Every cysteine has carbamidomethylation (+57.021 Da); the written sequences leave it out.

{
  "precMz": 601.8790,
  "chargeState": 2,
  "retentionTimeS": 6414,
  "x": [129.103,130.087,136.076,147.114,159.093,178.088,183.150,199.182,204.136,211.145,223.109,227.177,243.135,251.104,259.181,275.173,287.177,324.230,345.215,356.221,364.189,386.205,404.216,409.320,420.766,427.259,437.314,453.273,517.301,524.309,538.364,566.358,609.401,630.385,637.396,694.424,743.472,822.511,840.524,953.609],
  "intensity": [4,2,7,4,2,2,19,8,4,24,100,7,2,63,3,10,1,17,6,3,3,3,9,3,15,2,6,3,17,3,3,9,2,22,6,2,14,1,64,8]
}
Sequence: IIILEYIPTK
Match confidence: 0.80
Alternative assignments: something else [0.20]
Assigned peaks:
- 840.524: b7-18
- 199.182: a2
- 227.177: b2
- 136.076: Imm-Y
- 345.215: y3
- 129.103: y1-18
- 147.114: y1
- 356.221: ILE internal
- 130.087: y1-17

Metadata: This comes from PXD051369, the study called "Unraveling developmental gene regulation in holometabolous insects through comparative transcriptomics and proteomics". Sample origin: Bombyx mori. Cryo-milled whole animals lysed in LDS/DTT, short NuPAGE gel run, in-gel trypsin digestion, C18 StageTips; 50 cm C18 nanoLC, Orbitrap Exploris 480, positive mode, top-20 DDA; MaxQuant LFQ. The sample: material: whole animal; time: egg, freshly laid (white); stage: egg. Proteolytic enzyme: trypsin. MS instrument: Orbitrap Exploris 480 | fragmentation: HCD.